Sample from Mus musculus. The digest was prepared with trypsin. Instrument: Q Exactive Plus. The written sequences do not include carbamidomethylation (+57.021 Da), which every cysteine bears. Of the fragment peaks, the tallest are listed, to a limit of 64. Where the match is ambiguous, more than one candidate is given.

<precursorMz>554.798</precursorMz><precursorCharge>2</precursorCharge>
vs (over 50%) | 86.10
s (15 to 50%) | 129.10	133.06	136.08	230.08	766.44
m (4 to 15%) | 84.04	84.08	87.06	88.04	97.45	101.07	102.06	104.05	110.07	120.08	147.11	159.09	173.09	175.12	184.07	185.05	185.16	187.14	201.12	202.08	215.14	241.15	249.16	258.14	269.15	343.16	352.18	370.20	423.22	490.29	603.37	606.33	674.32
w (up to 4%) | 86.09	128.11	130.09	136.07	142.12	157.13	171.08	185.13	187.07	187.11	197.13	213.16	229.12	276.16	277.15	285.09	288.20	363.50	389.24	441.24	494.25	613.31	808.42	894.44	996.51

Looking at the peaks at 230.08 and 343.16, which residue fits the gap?
Gap: 113.08 | Match: leucine or isoleucine (L/I) | Residue mass: 113.08

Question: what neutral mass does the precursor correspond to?
Result 1107.581 Da; calc: (m/z − 1.00728) × 2.

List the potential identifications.
NDLYLTLEK
Confidence in the match: 0.99

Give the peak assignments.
{"y1": 147.11, "y2": 276.16, "y3": 389.24, "y4": 490.29, "y5": 603.37, "y6": 766.44, "b2": 230.08, "b3": 343.16, "y1-18": 129.10, "y1-17": 130.09, "y2-18": 258.14, "a1": 87.06, "a2": 202.08, "int LT-28": 187.14, "int LT-18": 197.13, "int DL-28": 201.12, "int LT": 215.14, "int DL": 229.12, "int LY-28": 249.16, "int LY": 277.15, "imm(E-18)": 84.04, "imm(K-17)": 84.08, "imm(L/I)": 86.10, "imm(D)": 88.04, "imm(E)": 102.06, "imm(Y)": 136.08}

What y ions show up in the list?
y1, y2, y3, y4, y5 and y6.

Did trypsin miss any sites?
No missed sites.

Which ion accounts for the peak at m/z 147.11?
It is y1 at m/z 147.11: the last residue (K), charge 1+.

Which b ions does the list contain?
b2 and b3.